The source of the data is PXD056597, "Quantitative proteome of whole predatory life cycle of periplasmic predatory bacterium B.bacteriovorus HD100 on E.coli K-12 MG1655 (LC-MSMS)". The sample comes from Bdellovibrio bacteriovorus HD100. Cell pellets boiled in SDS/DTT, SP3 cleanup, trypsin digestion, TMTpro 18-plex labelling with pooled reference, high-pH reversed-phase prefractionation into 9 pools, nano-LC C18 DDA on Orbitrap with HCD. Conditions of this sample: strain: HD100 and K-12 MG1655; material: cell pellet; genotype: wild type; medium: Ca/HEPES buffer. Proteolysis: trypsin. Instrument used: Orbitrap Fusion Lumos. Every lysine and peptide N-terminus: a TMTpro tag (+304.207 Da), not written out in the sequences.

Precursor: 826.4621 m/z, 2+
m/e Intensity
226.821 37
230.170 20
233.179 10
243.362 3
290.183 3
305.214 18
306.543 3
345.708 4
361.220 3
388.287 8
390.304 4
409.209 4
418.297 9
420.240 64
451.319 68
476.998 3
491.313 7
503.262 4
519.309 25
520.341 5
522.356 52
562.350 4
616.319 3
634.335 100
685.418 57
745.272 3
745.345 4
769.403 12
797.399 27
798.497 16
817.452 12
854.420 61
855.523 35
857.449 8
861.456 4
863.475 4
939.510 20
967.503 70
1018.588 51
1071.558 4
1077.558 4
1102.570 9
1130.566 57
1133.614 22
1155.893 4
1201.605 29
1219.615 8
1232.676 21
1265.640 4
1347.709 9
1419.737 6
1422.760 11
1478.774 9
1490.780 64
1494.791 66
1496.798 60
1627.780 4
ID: DVDYGLYAK
Probability: 0.99
PTMs: only the fixed ones
Error: -1.1 ppm
Intensity explained: 68%
Cleavages seen: 8 of 8
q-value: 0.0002
Precursor neutral mass: 1650.910 Da
Order not fixed by the main ion series: none
Peak identities: {"451.32": "y_1 +K", "522.36": "y_2 +A", "685.42": "y_3 +Y", "798.50": "y_4 +L", "855.52": "y_5 +G", "1018.59": "y_6 +Y", "1133.61": "y_7 +D", "1232.68": "y_8 +V", "420.24": "b_1 +D", "519.31": "b_2 +V", "634.34": "b_3 +D", "797.40": "b_4 +Y", "854.42": "b_5 +G", "967.50": "b_6 +L", "1130.57": "b_7 +Y", "1201.61": "b_8 +A", "616.32": "b_3-H2O", "491.31": "a_2", "769.40": "a_4", "939.51": "a_6", "1102.57": "a_7", "817.45": "precursor-H2O^2", "305.21": "whole tag"}